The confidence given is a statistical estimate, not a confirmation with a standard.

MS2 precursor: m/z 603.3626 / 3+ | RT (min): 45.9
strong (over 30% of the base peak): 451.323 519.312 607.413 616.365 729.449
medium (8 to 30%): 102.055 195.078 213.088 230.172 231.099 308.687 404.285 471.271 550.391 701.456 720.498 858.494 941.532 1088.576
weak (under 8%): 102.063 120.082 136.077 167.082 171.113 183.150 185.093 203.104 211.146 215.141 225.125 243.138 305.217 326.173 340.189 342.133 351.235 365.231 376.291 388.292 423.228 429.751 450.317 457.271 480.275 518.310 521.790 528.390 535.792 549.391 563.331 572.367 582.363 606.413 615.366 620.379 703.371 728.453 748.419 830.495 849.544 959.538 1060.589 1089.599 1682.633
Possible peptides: {"[+304.2071]-VDPLETELGVK[+304.2071]": 0.99}
Formula: C69[13C]14H140N14[15N]4O25 | Monoisotopic mass: 1807.0588 Da | Precursor error: +4.0 ppm | Backbone bonds with an ion: 10 of 10 | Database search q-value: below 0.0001 | Protein: Ubiquitin-protein ligase E3A (Ube3a, O08759) | Residues: 420-430 | Organism: Mus musculus | Observed mass: 1807.066 Da | Residues the ladder does not order: none
Matched peaks:
b2 519.312
b4 729.449
y3 607.413
y1 451.323
b3 616.365
imm. E 102.055
b5 858.494
y2 550.391
internal DP 213.088
y4 720.498
b1 404.285
a4 701.456
internal ET 231.099
b6-H2O 941.532
b7 1088.576
tag ion 305.217
a1 376.291
internal ET-CO 203.104
internal DP-CO 185.093
b6 959.538
internal PLE 340.189
internal PL 211.146
internal PL-CO 183.150
internal LE-CO 215.141
y5 849.544
internal LG 171.113
internal DPL 326.173
a5 830.495
internal LE-H2O 225.125
a7 1060.589
internal LE 243.138

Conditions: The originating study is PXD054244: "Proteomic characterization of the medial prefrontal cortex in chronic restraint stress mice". The sample originates from Mus musculus. Experimental condition: material: medial prefrontal cortex. Digestion enzyme: trypsin. The experiment used Orbitrap Fusion Lumos as its mass spectrometer.